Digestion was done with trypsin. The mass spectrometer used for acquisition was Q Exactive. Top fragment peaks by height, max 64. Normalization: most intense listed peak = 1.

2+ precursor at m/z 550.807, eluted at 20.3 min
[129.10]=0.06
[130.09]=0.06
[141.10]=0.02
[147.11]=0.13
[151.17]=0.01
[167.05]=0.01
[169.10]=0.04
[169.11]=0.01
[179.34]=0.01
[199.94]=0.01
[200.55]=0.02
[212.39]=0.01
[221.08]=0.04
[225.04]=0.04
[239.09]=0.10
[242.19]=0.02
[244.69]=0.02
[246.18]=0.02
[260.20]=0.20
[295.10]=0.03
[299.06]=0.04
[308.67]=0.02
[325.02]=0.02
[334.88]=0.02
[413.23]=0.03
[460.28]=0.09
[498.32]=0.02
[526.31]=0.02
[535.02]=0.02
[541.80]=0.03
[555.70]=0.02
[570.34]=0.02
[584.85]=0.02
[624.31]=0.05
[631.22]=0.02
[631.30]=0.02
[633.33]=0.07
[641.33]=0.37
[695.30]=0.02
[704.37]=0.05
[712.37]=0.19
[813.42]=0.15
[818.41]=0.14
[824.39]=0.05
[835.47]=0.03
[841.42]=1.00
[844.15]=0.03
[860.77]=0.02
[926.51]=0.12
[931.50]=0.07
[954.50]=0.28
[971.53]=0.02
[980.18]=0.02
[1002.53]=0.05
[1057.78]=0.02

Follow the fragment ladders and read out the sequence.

The uncharged mass of the precursor at m/z 550.807 (2+) is 1099.599 Da.

Take water plus a proton (19.018) as the start and read the y series from the C-terminus:
y1 147.11: +128.09 = K
y2 260.20: +113.09 = L/I
y4 460.28: +200.08 = a gap that could be A + E, or C + P
Interval from the last y ion to the full peptide (MH+): 640.33 = a gap that this step does not resolve

Starting from a proton (1.007), the b series reads from the N-terminus:
b ion 413.23: +412.22 = a gap that this step does not resolve
b ion 526.31: +113.08 = L/I
b ion 641.33: +115.02 = D
b ion 712.37: +71.04 = A
b ion 841.42: +129.05 = E
b ion 954.50: +113.08 = L/I
Remainder from the last b ion to MH+ minus water: 128.10 = K

From these steps alone: [gap 412.22]LDAELK. I and L are not distinguished.

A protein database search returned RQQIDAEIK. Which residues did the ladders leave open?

412.22 Da is RQQ, whose residues add up to 412.218.
Peptide mass: 1099.599 Da (calculated).

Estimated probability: 0.99
Fragment ions: {"y1-H2O": 129.10, "y1-NH3": 130.09, "y1": 147.11, "y2-H2O": 242.19, "y2": 260.20, "b3": 413.23, "y4": 460.28, "a4": 498.32, "b4": 526.31, "precursor-H2O^2": 541.80, "b5-NH3": 624.31, "b5": 641.33, "b6": 712.37, "a7": 813.42, "b7-NH3": 824.39, "b7": 841.42, "a8": 926.51, "b8": 954.50}